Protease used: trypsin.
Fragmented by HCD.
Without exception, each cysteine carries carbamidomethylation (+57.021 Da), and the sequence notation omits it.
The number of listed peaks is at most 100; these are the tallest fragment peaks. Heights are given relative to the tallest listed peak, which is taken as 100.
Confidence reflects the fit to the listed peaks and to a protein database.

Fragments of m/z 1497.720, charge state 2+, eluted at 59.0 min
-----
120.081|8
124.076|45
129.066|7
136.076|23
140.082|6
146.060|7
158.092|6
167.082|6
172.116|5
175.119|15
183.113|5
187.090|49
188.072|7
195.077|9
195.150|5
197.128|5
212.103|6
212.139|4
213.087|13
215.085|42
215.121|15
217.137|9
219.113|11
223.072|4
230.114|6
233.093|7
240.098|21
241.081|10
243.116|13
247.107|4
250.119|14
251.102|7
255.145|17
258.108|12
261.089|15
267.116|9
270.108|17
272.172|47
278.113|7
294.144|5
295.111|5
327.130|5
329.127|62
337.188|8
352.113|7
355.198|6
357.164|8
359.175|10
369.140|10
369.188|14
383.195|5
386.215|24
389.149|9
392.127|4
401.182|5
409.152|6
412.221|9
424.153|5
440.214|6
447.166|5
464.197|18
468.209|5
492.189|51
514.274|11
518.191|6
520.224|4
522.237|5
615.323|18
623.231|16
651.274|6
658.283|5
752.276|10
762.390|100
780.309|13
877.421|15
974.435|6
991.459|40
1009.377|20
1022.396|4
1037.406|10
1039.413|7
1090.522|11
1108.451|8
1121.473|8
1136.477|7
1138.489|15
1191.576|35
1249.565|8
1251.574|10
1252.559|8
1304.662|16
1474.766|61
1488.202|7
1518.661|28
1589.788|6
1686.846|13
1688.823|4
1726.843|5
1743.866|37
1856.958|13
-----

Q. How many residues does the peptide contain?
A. Length: 26 residues.

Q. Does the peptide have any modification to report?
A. Nope.

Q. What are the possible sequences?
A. MLNYMEQEVIGPDGIITVNDFTQNPR
Confidence in the match: 99%

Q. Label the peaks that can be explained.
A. 120.08 (imm(F)), 136.08 (imm(Y)), 158.09 (y1-NH3+), 175.12 (y1+), 212.10 (internal NP), 213.09 (internal PD), 217.14 (a2+), 230.11 (internal TQ), 240.10 (internal EQ-H2O), 250.12 (internal NY-CO), 255.15 (y2-NH3+), 258.11 (internal EQ), 261.09 (internal ME), 267.12 (internal YM-CO), 270.11 (internal GPD), 272.17 (y2+), 278.11 (internal NY), 295.11 (internal YM), 327.13 (internal GPDG), 359.18 (b3+), 369.19 (y3-NH3+), 383.20 (internal IGPD), 386.22 (y3+), 389.15 (internal MEQ), 409.15 (internal NYM), 424.15 (internal YME), 514.27 (y4+), 518.19 (internal MEQE), 522.24 (b4+), 615.32 (y5+), 762.39 (y6+), 877.42 (y7+), 974.44 (y8-NH3+), 991.46 (y8+), 1022.40 (b8-NH3+), 1039.41 (b8+), 1090.52 (y9+), 1121.47 (b9-NH3+), 1138.49 (b9+), 1191.58 (y10+), 1251.57 (b10+), 1304.66 (y11+), 1474.77 (y13+), 1589.79 (y14+), 1686.85 (y15+), 1726.84 (y16-NH3+), 1743.87 (y16+), 1856.96 (y17+)